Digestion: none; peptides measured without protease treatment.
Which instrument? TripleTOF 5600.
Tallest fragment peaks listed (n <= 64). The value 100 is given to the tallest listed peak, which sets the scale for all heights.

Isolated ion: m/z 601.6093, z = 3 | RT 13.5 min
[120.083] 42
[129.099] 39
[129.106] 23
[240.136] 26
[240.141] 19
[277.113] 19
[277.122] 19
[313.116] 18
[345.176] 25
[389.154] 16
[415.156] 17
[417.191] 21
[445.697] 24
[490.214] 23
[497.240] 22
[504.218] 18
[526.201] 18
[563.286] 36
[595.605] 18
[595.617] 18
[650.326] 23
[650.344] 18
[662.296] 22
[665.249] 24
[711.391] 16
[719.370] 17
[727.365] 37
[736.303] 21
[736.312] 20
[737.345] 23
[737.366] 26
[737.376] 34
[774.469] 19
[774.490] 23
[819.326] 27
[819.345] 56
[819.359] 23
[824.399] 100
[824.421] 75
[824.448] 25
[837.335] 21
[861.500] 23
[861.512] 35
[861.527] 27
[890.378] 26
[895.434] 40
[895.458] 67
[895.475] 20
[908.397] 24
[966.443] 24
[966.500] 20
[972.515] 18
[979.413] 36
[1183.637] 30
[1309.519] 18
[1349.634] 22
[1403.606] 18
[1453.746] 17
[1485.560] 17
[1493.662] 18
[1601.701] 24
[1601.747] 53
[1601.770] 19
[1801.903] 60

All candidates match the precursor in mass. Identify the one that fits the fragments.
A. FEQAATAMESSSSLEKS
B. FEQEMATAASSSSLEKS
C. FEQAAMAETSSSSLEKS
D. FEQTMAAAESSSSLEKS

Chosen: B (FEQEMATAASSSSLEKS).

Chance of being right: 99%
Ion assignments: 563.286 is y5 | 650.344 is y6 | 737.366 is y7 | 824.399 is y8 | 895.434 is y9 | 966.500 is y10 | 277.122 is b2 | 665.249 is b5 | 736.303 is b6 | 837.335 is b7 | 908.397 is b8 | 979.413 is b9 | 345.176 is y3-H2O | 719.370 is y7-H2O | 819.359 is y16-H2O++ | 819.326 is b7-H2O | 890.378 is b8-H2O | 1309.519 is b13-H2O | 595.605 is precursor-H2O+++ | 389.154 is internal QEM | 417.191 is internal SSLE | 120.083 is Imm-F